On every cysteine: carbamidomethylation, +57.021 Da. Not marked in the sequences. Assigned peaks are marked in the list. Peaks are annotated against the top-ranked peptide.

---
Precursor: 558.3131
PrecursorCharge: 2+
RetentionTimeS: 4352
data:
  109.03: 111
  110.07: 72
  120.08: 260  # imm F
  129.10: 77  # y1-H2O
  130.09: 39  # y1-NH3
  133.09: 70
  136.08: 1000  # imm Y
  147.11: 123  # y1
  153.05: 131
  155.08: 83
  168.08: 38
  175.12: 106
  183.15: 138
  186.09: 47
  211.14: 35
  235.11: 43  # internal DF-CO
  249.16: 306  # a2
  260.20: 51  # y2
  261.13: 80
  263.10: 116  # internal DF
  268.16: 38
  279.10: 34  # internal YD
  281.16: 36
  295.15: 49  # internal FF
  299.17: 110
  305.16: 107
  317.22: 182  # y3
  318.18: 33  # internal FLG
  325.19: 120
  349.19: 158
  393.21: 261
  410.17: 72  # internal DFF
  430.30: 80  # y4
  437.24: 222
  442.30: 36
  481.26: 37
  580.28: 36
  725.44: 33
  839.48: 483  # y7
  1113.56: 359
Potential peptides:
1. LYDFFLGLK (0.99)
Theoretical neutral mass: 1114.6063 Da | Matched intensity: 54% | Backbone bonds with an ion: 5 of 8 | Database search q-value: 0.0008

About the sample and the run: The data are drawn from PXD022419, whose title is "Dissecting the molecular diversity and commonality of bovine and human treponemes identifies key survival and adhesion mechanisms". Digestion protease: trypsin. Recorded on Q Exactive.